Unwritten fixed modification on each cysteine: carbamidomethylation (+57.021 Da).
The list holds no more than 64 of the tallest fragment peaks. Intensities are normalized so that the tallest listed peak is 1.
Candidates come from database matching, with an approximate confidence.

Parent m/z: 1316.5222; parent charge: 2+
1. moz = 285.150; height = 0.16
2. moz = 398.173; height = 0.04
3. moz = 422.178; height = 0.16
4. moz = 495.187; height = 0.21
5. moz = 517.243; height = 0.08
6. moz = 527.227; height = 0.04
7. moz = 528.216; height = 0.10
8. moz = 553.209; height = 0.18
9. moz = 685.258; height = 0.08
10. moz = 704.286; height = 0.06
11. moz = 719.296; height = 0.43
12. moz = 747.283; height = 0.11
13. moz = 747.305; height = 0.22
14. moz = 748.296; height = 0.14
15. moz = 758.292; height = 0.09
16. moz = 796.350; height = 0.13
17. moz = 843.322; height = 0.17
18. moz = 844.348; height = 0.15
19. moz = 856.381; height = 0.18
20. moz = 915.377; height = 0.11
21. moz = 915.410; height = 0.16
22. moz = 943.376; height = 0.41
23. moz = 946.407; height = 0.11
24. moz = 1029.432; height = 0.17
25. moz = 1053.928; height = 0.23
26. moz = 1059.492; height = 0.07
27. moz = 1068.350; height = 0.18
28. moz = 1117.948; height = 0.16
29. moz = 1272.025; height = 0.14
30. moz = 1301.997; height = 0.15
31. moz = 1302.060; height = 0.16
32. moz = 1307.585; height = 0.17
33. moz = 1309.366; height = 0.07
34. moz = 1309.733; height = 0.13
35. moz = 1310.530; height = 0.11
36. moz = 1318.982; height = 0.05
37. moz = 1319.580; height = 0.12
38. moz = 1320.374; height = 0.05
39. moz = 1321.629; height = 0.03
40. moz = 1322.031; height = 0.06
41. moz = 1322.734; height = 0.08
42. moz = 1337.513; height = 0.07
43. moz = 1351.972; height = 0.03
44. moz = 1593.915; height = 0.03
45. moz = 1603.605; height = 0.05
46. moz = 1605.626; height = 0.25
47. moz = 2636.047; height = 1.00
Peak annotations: [(422.178, "y3 +CDK"), (553.209, "y4 +M"), (1603.605, "y14"), (943.376, "y17(2+) +PAN"), (1117.948, "y20(2+) +EGY"), (398.173, "b3 +YAY"), (747.305, "b6 +EGY"), (844.348, "b7 +P"), (915.377, "b8 +A"), (1029.432, "b9 +N")]
Candidate sequences:
* YAYEGYPANPNGSDYNTAMMCDK [good]
PTMs: only the fixed ones
Chemical formula: C112H158N28O40S3
Calculated mass: 2631.0352 Da
Precursor error: -2.0 ppm
Backbone bonds with an ion: 7 of 22
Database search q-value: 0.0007
Observed mass: 2631.030 Da
Order taken from the database: Y1-Y3, E4-Y6, P10-M19, C21-K23

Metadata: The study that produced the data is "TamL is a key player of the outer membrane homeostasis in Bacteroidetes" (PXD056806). Biological source: Flavobacterium johnsoniae. The sample: medium: CYE medium. Enzyme used for proteolysis: trypsin. Measured on timsTOF Pro.